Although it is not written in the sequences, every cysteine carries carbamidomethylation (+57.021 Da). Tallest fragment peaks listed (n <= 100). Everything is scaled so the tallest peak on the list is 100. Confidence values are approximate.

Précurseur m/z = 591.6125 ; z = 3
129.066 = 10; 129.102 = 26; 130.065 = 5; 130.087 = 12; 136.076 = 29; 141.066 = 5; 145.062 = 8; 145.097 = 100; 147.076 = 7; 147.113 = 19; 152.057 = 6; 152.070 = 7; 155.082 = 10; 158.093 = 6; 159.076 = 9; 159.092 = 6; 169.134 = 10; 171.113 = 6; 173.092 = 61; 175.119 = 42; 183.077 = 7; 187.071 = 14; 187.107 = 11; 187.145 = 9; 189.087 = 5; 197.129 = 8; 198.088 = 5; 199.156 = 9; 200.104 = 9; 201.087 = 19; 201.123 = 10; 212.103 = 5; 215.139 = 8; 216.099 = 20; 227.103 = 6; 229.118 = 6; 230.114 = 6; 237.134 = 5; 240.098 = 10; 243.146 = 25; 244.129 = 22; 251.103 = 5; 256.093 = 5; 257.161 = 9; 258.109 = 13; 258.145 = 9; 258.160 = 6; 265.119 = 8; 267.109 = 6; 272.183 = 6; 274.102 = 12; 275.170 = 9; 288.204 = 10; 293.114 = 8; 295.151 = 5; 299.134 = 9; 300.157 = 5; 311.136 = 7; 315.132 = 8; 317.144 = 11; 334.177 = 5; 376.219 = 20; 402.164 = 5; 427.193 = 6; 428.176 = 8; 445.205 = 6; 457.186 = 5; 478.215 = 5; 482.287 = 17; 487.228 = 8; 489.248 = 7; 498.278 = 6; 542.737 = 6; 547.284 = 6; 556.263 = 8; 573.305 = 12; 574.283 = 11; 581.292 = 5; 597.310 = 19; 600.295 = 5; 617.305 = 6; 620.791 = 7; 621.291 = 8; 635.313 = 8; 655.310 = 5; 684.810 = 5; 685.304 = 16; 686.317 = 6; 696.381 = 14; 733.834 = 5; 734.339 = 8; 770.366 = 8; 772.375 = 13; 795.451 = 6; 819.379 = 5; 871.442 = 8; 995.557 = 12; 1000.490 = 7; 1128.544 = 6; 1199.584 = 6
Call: TASGEQAQEVHEW(+31.99)IR (90%)
Mods: dioxidation on W13
Formula: C74H113N23O28
Theoretical neutral mass: 1771.8125 Da
Mass error: +1.8 ppm
Matched intensity: 36%
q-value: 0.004
Protein match: Triosephosphate isomerase (tpi-1, Q10657)
Residues: 174-188
Measured neutral mass: 1771.816 Da
Ion assignments: 175.119 y1, 288.204 y2, 635.313 y4, 772.375 y5, 871.442 y6, 1000.490 y7, 1128.544 y8, 1199.584 y9, 600.295 y9²⁺, 173.092 b2, 317.144 b4, 158.093 y1-NH3, 489.248 y3-NH3, 617.305 y4-H2O, 556.263 y8-NH3²⁺, 155.082 b2-H2O, 299.134 b4-H2O, 428.176 b5-H2O, 145.097 a2, 198.088 internal ASG-H2O, 216.099 internal ASG, 256.093 internal SGE-H2O, 274.102 internal SGE, 315.132 internal GEQ, 402.164 internal SGEQ, 159.092 imm W

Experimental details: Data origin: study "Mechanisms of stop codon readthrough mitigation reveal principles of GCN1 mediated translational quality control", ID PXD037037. Organisms in this study: Caenorhabditis elegans and Homo sapiens. Digestion protease: trypsin. Instrument = Q Exactive HF; fragmentation = HCD.